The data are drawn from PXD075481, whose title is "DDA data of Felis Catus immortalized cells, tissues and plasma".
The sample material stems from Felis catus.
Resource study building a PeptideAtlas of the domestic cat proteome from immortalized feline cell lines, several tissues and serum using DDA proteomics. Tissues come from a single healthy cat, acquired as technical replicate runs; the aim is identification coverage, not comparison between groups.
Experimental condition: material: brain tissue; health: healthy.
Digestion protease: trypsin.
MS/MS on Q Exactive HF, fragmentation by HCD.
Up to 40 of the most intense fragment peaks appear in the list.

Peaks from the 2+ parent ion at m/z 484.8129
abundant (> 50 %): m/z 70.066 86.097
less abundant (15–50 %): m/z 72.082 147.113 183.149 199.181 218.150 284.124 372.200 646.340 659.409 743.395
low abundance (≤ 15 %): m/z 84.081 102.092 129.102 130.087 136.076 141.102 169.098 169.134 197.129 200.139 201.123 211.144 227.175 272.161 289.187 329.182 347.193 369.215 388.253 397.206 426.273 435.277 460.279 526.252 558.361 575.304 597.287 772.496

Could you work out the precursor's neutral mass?
Take the m/z, subtract 1.00728, multiply what remains by 2, and you get 967.611 Da.

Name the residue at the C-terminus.
It is lysine (K).

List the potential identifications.
VPITAVVAAK
Confidence: very high
Also possible: -

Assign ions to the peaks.
* 70.066 = imm P
* 72.082 = imm V
* 84.081 = imm K-NH3
* 86.097 = imm L/I
* 129.102 = y1-H2O
* 130.087 = y1-NH3
* 147.113 = y1
* 169.134 = a2
* 183.149 = int PI-CO
* 197.129 = b2
* 200.139 = y2-H2O
* 201.123 = y2-NH3
* 211.144 = int PI
* 218.150 = y2
* 272.161 = y3-NH3
* 289.187 = y3
* 388.253 = y4
* 426.273 = y9-H2O++
* 435.277 = y9++
* 558.361 = y6
* 659.409 = y7
* 772.496 = y8

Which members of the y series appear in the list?
y1, y2, y3, y4, y6, y7, y8 and y9.

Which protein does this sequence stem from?
Tripeptidyl-peptidase 2 (TPP2, A0ABI7WPX7), residues 629 to 638.

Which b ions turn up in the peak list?
b2.

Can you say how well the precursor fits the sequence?
That is an error of +4.8 ppm, since the calculated m/z is 484.8106.